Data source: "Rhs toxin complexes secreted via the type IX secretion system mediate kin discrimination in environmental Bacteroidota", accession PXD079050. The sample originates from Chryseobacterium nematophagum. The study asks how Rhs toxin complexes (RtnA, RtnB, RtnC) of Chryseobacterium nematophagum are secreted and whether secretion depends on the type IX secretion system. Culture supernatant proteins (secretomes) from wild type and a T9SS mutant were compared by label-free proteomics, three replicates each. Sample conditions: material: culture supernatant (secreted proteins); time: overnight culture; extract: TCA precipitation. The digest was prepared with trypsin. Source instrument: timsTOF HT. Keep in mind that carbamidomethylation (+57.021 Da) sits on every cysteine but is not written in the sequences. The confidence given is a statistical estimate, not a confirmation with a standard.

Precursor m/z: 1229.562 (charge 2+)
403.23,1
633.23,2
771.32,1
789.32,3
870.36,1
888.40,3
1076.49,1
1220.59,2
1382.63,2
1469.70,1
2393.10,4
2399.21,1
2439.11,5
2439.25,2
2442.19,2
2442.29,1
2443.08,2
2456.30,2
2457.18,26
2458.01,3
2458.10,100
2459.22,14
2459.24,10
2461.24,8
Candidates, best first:
  AGGM[+15.9949]GDQGVVTSPDAFSQ[+0.9840]FWNAAK (prob. 65%)
  AGGM[+15.9949]GDQGVVTSPDAFSQFWNAAK isolated at M+1 (prob. 10%)
  another sequence or form (prob. 25%)
Either deamidation, or the instrument picked a heavier isotope.
Fragment assignments, taking the likeliest candidate: y4 = 403.23; b7 = 633.23; b9-H2O = 771.32; b9 = 789.32; b10 = 888.40; b12 = 1076.49; y12 = 1382.63; y13 = 1469.70; precursor = 2458.10